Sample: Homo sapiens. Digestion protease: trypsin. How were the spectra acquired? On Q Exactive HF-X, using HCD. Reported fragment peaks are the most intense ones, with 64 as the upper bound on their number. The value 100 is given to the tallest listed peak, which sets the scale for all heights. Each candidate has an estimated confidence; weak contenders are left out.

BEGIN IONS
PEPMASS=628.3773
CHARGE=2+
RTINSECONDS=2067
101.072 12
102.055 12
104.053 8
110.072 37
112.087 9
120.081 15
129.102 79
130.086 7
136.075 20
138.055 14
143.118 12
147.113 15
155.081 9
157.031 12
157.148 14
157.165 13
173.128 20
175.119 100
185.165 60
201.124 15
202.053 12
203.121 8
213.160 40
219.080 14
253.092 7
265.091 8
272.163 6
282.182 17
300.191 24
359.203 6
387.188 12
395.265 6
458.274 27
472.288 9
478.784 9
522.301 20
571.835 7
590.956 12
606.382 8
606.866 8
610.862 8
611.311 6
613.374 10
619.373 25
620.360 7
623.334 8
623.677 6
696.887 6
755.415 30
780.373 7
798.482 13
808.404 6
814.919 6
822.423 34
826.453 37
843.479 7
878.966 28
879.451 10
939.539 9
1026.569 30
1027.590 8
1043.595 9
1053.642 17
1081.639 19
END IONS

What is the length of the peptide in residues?
Peptide length = 12 residues.

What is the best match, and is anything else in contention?
LVSIAGTRPSVR
Reliability: firm

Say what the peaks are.
  175.119 y1
  185.165 a2
  213.160 b2
  826.453 y8-17
  1026.569 y10-17
  755.415 y7-17
  458.274 y4
  619.373 prec-18^2+
  300.191 b3
  173.128 internal SI-28
  522.301 y10^2+
  1081.639 b11
  282.182 b3-18
  1053.642 a11
  201.124 internal SI
  798.482 b8
  939.539 y9-17
  478.784 y9^2+
  1043.595 y10
  112.087 R-17 immonium
  571.835 y11^2+
  843.479 y8
  272.163 internal SIA
  395.265 b4-18

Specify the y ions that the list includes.
y1, y4, y8, y9, y10 and y11.

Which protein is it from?
Elongator complex protein 4 (ELP4, Q96EB1), residues 46 to 57.

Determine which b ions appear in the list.
b2, b3, b8 and b11.